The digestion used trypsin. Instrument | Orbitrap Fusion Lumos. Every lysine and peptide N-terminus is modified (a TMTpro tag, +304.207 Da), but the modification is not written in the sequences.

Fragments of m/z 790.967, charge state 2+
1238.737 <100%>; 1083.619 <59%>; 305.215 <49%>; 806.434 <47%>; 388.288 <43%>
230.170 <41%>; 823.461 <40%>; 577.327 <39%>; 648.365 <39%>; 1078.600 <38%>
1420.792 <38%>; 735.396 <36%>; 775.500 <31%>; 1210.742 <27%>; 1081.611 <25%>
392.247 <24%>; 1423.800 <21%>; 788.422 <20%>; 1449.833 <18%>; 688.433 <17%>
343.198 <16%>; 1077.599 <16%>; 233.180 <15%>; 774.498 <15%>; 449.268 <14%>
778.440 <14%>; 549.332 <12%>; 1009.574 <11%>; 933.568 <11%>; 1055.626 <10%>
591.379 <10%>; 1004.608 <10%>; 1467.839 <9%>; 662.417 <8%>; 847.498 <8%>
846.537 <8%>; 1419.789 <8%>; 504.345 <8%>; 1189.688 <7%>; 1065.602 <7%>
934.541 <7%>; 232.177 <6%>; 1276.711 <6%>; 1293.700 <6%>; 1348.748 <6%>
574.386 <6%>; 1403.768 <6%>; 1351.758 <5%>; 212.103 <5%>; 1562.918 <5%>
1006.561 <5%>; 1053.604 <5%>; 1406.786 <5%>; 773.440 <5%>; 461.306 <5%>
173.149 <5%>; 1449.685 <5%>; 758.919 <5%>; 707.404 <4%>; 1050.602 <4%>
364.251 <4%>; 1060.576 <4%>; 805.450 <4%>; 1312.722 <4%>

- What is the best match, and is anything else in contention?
  SGQASAKPNL (prob. 99%)

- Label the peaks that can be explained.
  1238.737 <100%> b(7); 1083.619 <59%> unknown; 305.215 <49%> whole tag; 806.434 <47%> b(6); 388.288 <43%> unknown
230.170 <41%> unknown; 823.461 <40%> unknown; 577.327 <39%> b(3); 648.365 <39%> b(4); 1078.600 <38%> unknown
1420.792 <38%> unknown; 735.396 <36%> b(5); 775.500 <31%> y(4); 1210.742 <27%> a(7); 1081.611 <25%> unknown
392.247 <24%> b(1); 1423.800 <21%> unknown; 788.422 <20%> b(6)-H2O; 1449.833 <18%> b(9); 688.433 <17%> internal-SAKP
343.198 <16%> y(3); 1077.599 <16%> unknown; 233.180 <15%> unknown; 774.498 <15%> unknown; 449.268 <14%> b(2)
778.440 <14%> a(6); 549.332 <12%> a(3); 1009.574 <11%> unknown; 933.568 <11%> y(6); 1055.626 <10%> unknown
591.379 <10%> internal-SAK; 1004.608 <10%> y(7); 1467.839 <9%> unknown; 662.417 <8%> internal-ASAK; 847.498 <8%> unknown
846.537 <8%> y(5); 1419.789 <8%> unknown; 504.345 <8%> unknown; 1189.688 <7%> y(9); 1065.602 <7%> unknown
934.541 <7%> unknown; 232.177 <6%> unknown; 1276.711 <6%> unknown; 1293.700 <6%> unknown; 1348.748 <6%> unknown
574.386 <6%> unknown; 1403.768 <6%> unknown; 1351.758 <5%> unknown; 212.103 <5%> unknown; 1562.918 <5%> unknown
1006.561 <5%> unknown; 1053.604 <5%> unknown; 1406.786 <5%> unknown; 773.440 <5%> unknown; 461.306 <5%> unknown
173.149 <5%> unknown; 1449.685 <5%> unknown; 758.919 <5%> unknown; 707.404 <4%> a(5); 1050.602 <4%> unknown
364.251 <4%> a(1); 1060.576 <4%> unknown; 805.450 <4%> unknown; 1312.722 <4%> unknown

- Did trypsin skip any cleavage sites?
  No.

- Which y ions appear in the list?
  y3, y4, y5, y6, y7 and y9.

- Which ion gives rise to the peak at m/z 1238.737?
  The peak at m/z 1238.737 comes from b(7), that is, the first 7 residues (SGQASAK), charge 1+.

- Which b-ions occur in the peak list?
  b1, b2, b3, b4, b5, b6, b7 and b9.